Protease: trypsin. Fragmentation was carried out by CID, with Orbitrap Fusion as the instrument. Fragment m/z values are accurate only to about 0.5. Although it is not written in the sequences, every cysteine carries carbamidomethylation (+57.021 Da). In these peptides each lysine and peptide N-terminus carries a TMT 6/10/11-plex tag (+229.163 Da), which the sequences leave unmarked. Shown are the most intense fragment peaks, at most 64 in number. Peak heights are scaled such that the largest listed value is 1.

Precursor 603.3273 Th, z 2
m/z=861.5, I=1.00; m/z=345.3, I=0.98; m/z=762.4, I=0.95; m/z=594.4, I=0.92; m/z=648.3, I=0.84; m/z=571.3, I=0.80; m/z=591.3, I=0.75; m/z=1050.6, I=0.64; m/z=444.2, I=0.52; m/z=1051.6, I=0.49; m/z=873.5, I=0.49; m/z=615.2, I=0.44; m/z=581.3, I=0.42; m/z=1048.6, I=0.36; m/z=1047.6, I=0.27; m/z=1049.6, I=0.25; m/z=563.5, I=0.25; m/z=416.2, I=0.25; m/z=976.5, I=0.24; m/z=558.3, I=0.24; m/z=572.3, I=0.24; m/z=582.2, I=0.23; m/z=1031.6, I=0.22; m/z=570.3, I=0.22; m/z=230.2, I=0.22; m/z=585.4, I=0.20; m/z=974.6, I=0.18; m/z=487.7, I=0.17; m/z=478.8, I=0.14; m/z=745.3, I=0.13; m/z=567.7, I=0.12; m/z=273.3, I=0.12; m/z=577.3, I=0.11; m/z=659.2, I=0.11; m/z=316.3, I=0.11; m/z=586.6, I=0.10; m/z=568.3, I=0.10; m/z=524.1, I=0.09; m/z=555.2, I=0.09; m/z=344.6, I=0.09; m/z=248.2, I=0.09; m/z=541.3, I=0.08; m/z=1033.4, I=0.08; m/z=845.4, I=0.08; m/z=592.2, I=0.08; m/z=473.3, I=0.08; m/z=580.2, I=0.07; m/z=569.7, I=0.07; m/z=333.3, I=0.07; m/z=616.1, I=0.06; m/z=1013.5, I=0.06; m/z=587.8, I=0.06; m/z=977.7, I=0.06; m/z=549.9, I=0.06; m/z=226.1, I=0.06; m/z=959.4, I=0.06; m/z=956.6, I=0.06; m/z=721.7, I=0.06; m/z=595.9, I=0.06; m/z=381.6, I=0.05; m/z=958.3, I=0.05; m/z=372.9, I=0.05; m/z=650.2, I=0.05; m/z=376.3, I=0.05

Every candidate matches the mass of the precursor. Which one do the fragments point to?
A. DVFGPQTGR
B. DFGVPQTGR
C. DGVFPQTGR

Answer: A
Ion matches (b and y): 14 for A, 9 for B and 9 for C.

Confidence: 99%
Ions assigned: 861.5 (y8), 345.3 (b1), 762.4 (y7), 594.4 (parent-H2O++), 648.3 (b4), 591.3 (b3), 444.2 (b2), 873.5 (b6), 615.2 (y6), 563.5 (a3), 416.2 (a2), 558.3 (y5), 1031.6 (b8), 974.6 (b7), 745.3 (b5), 541.3 (y5-NH3), 592.2 (b3 isotope), 333.3 (y3), 616.1 (y6 isotope), 1013.5 (b8-H2O), 956.6 (b7-H2O), 381.6 (y7++)